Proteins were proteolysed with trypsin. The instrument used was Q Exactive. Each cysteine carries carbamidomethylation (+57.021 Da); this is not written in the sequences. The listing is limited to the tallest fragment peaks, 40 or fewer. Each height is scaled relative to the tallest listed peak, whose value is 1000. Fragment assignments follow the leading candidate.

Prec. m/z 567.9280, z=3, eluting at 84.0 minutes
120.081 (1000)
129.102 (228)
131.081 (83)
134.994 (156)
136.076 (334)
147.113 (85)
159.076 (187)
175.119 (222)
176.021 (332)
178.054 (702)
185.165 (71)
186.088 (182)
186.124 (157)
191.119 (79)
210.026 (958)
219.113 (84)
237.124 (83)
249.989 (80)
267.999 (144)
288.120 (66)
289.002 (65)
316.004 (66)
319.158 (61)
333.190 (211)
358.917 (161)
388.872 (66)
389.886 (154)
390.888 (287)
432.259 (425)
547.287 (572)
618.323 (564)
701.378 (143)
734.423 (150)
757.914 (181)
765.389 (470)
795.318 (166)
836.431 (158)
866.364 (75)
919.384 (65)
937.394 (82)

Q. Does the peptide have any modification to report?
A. No modification to report.

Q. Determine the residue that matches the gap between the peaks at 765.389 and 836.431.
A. The spacing comes out at 71.042. That corresponds to alanine (A), residue mass 71.037.

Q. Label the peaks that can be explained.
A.
- 120.081: immonium F
- 131.081: internal-TG-CO
- 136.076: immonium Y
- 159.076: internal-TG
- 175.119: y1
- 191.119: internal-AF-CO
- 219.113: internal-AF
- 237.124: a2
- 333.190: y3
- 432.259: y4
- 547.287: y5
- 618.323: y6
- 765.389: y7
- 795.318: b8
- 836.431: y8
- 866.364: b9
- 919.384: b10-H2O
- 937.394: b10

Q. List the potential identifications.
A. YTGDVGSDAAFADVSAR
Certainty: 0.99

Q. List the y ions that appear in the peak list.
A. y1, y3, y4, y5, y6, y7 and y8.

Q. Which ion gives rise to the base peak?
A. That's immonium F at m/z 120.081, in other words the immonium ion of phenylalanine.

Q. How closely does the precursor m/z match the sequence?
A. With a calculated m/z of 567.9287, the error comes to -1.2 ppm.

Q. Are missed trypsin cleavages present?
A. None.